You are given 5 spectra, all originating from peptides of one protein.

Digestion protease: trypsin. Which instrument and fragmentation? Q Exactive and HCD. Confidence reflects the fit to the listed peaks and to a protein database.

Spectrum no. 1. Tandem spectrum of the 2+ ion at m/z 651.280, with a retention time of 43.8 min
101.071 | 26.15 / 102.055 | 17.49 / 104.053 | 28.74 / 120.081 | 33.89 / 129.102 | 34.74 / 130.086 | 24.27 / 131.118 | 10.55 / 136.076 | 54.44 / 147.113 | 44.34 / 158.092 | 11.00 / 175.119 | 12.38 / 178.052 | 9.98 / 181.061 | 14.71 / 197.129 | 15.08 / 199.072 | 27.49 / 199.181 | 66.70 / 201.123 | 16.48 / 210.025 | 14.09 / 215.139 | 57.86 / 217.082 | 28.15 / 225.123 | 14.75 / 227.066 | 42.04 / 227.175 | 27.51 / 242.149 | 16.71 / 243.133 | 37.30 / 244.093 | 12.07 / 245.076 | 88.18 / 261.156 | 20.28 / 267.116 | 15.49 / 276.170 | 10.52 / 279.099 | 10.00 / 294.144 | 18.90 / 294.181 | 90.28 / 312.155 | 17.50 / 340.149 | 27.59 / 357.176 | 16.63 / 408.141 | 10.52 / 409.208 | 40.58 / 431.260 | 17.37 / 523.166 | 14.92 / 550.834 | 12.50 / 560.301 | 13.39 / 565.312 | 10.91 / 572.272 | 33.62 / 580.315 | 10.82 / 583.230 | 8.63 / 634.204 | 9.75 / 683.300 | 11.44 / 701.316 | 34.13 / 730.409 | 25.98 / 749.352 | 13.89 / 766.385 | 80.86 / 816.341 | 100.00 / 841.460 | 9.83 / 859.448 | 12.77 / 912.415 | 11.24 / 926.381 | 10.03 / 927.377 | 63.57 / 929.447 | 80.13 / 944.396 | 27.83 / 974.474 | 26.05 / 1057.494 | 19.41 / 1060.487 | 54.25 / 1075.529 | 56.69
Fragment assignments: y1 147.113, y2 294.181, y3 409.208, y4 572.272, y5 701.316, y6 816.341, y7 944.396, b2 245.076, y1-H2O 129.102, y1-NH3 130.086, y2-H2O 276.170, y5-H2O 683.300, y7-H2O 926.381, y7-NH3 927.377, b2-H2O 227.066, b3-H2O 340.149, b5-H2O 583.230, a1 102.055, a2 217.082, int LQ 242.149, int QD 244.093, int YD 279.099, int DLQ 357.176, int DEY 408.141, int DEYD 523.166, imm. Q 101.071, imm. F 120.081, imm. Y 136.076
Match: EDLQDEYDFK, probability 0.99

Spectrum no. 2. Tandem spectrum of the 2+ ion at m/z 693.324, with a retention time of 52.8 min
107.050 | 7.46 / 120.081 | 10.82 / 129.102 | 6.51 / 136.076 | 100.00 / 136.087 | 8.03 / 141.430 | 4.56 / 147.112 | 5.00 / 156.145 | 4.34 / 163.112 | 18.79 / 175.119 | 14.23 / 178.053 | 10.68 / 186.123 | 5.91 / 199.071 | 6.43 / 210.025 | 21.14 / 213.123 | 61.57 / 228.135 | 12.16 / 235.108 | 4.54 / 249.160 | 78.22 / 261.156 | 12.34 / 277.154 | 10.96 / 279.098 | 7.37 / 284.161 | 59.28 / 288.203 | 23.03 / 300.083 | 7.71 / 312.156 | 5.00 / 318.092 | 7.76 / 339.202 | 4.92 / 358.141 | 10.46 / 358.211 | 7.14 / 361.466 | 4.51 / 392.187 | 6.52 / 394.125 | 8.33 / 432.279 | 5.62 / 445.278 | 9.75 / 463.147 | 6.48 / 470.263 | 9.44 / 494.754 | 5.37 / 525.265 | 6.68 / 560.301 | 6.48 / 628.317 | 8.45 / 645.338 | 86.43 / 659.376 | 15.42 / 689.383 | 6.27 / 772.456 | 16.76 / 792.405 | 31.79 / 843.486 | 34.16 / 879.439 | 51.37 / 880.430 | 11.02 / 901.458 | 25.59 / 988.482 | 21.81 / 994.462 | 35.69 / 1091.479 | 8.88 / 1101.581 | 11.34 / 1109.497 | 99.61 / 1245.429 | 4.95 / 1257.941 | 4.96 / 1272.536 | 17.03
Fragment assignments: y1 175.119, y2 288.203, y5 645.338, y6 792.405, y7 879.439, y8 994.462, y9 1109.497, y10 1272.536, b2 277.154, b3 392.187, y5-NH3 628.317, y9-H2O 1091.479, a2 249.160, int SF 235.108, int YD 279.098, int DDS-H2O 300.083, int DDS 318.092, int PME 358.141, int YDD 394.125, imm. F 120.081, imm. Y 136.076
Match: LYDDSFPMEIR, probability 0.99

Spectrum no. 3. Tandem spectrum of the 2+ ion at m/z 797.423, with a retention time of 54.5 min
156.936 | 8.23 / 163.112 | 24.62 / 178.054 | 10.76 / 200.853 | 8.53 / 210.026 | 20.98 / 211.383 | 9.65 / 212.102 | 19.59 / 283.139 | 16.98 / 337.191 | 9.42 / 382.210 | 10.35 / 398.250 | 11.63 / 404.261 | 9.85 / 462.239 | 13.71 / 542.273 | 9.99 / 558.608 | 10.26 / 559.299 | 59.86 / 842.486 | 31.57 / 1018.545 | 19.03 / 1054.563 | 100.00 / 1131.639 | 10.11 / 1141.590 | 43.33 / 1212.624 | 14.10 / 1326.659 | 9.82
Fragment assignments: y3 462.239, y4 559.299, y7 842.486, y9 1054.563, y10 1141.590, y11 1212.624, y12 1326.659, b4 382.210, y4-NH3 542.273, int PN 212.102, int PNA 283.139
Match: LGPNASPDGLIPWTR, probability 0.99

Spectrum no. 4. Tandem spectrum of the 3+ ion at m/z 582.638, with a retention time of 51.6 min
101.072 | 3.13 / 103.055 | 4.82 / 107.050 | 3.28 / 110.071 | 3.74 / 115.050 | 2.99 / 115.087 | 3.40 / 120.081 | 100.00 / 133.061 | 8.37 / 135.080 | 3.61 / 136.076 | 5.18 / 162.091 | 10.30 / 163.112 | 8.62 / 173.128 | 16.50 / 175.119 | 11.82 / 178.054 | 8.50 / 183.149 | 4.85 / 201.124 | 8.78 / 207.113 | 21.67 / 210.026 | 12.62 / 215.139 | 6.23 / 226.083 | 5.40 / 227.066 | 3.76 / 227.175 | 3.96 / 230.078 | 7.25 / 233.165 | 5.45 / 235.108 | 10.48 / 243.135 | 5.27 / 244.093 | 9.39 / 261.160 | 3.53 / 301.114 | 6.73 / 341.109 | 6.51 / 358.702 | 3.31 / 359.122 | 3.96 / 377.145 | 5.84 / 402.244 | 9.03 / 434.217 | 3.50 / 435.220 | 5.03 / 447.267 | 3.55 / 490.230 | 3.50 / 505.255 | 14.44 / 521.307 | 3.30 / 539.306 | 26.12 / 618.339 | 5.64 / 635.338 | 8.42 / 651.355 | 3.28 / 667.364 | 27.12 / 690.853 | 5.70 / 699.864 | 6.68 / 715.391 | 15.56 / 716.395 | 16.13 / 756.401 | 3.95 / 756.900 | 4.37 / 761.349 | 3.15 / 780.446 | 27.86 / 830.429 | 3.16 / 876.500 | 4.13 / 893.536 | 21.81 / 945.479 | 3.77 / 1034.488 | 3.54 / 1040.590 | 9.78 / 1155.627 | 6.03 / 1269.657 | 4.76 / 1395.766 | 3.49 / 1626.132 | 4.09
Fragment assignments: y1 175.119, y3 402.244, y4 539.306, y5 667.364, y6 780.446, y7 893.536, y7^2 447.267, y8 1040.590, y9 1155.627, y10 1269.657, y10^2 635.338, y11^2 699.864, y12^2 756.401, b2 235.108, y7-NH3 876.500, y11-H2O^2 690.853, a2 207.113, int SL-CO 173.128, int SL 201.124, int LE-CO 215.139, int EN-H2O 226.083, int LL 227.175, int NN(deam) 230.078, int FL-CO 233.165, int LE 243.135, int EN 244.093, int FL 261.160, int ENN(deam)-H2O 341.109, int ENN(deam) 359.122, int NN(deam)F 377.145, int NN(deam)FL 490.230, imm. Q 101.072, imm. H 110.071, imm. F 120.081, y12^2 13C 756.900
Match: FSLENN(deam)FLLQHNIR, probability 0.90; else FSLEN(deam)NFLLQHNIR, probability 0.05
The peaks do not settle the modification site.

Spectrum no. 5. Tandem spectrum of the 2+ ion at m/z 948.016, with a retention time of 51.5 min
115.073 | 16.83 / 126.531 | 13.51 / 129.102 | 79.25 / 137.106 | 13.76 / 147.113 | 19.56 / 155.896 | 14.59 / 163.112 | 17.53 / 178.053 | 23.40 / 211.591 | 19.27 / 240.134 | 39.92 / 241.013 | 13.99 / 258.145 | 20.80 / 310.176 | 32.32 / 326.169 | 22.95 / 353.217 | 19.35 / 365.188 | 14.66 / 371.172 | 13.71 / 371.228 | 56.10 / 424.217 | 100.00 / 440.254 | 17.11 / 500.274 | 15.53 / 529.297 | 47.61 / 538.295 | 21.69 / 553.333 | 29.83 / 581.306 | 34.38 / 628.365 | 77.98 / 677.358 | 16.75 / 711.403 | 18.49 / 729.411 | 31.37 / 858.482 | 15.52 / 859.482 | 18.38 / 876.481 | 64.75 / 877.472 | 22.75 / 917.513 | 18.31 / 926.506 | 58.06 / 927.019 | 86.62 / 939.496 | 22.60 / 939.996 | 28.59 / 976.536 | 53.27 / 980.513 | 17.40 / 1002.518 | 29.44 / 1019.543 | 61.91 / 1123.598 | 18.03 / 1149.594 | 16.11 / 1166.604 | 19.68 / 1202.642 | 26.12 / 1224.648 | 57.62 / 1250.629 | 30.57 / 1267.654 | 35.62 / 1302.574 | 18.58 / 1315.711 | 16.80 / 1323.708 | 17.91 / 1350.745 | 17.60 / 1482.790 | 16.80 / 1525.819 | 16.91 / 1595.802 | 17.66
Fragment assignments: y1 147.113, y2 310.176, y3 424.217, y4 581.306, y8 1019.543, y9 1166.604, y10 1267.654, b2 258.145, b3 371.228, b5 529.297, b6 628.365, b7 729.411, b8 876.481, y1-H2O 129.102, y5-NH3 677.358, y8-NH3 1002.518, y9-NH3 1149.594, y10-NH3 1250.629, b2-H2O 240.134, b3-H2O 353.217, b4-H2O 440.254, b7-H2O 711.403, b8-H2O 858.482, parent-NH3^2 939.496, int PDI 326.169, parent-NH3^2 13C 939.996
Match: KELSAVTFPDIIR(cit)NYK, probability 0.90

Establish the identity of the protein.
Signal transducer and activator of transcription 1-alpha/beta (STAT1, P42224).

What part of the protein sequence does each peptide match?
LYDDSFPMEIR (21-31), FSLENNFLLQHNIR (71-84), EDLQDEYDFK (164-173), LGPNASPDGLIPWTR (527-541), KELSAVTFPDIIRNYK (637-652).

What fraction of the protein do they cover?
Coverage 9% (66/750 residues).